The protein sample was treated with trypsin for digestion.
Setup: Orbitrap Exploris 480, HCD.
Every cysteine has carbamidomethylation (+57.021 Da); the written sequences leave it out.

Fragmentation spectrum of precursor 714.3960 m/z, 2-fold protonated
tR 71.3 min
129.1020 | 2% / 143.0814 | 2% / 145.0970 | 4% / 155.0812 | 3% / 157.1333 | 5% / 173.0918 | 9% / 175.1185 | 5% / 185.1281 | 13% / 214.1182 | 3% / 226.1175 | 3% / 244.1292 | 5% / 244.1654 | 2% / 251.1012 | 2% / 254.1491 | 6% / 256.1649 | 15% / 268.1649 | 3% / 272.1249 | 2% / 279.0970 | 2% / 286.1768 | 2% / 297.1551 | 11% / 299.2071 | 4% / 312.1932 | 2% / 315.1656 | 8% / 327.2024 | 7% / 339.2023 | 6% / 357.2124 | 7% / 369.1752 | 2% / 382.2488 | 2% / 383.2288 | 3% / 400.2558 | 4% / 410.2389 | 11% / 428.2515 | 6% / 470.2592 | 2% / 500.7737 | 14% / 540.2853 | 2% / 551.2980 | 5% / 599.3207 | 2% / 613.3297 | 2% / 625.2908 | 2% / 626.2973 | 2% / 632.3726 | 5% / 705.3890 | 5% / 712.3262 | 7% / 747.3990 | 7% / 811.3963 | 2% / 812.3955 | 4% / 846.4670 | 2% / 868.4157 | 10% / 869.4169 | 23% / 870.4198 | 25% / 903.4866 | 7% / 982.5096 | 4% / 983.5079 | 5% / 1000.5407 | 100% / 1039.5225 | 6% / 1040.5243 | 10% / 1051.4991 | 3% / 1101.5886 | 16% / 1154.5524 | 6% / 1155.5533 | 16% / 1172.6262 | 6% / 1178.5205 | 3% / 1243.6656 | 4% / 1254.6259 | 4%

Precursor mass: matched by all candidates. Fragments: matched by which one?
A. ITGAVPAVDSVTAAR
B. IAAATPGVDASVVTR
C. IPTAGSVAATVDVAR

B
Match counts for b and y ions: 1 for A, 15 for B and 3 for C.

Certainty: 0.99
Fragment matches: 1000.5407 (y_10), 1101.5886 (y_11), 256.1649 (b_3), 500.7737 (y_10^2+), 185.1281 (b_2), 410.2389 (b_5-H2O), 315.1656 (int(AAAT)), 903.4866 (y_9), 327.2024 (b_4), 747.3990 (y_7), 357.2124 (int(ASVV)), 254.1491 (int(PGV)), 1172.6262 (y_12), 428.2515 (b_5), 551.2980 (y_11^2+), 157.1333 (a_2), 632.3726 (y_6), 983.5079 (y_10-NH3), 175.1185 (y_1), 705.3890 (p-H2O^2+), 244.1292 (int(AAT)), 1243.6656 (y_13), 400.2558 (a_5), 299.2071 (a_4), 155.0812 (int(PG)), 226.1175 (int(AAT-H2O)), 214.1182 (int(AAA)), 268.1649 (int(SVV-H2O)), 143.0814 (int(AA)), 846.4670 (y_8), 613.3297 (y_13-H2O^2+), 272.1249 (int(GVD)), 369.1752 (int(PGVD)), 286.1768 (int(SVV))
Apparently also in the isolation window: ATVDGLGVSAYSER [z=2] - 173.0918 (b_2), 625.2908 (y_5), 712.3262 (y_6), 811.3963 (y_7), 868.4157 (y_8)